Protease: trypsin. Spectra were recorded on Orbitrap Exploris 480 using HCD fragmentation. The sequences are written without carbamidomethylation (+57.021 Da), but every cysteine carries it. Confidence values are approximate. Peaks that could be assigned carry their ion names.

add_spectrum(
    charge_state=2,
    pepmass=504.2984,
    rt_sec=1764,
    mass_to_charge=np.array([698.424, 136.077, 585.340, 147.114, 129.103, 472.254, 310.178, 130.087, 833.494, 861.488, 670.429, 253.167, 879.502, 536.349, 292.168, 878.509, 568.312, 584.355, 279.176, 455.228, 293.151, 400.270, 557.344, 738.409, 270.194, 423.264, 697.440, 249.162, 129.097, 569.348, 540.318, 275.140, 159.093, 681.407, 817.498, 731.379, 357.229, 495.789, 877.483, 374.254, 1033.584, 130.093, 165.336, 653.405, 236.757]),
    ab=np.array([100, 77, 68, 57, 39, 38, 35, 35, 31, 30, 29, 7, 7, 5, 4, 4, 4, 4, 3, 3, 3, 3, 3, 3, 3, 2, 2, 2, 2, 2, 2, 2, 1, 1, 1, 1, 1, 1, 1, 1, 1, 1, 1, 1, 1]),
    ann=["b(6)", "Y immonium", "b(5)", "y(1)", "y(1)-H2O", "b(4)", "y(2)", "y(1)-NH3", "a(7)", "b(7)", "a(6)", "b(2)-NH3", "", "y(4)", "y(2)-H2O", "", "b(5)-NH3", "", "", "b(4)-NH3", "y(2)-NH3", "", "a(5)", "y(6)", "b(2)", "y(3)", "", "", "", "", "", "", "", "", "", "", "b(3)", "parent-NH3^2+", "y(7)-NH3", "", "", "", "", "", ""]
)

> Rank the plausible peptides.
IRSDLLYK - confident

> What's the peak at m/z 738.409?
m/z 738.409 = y(6); the last 6 residues (SDLLYK), charge 1+.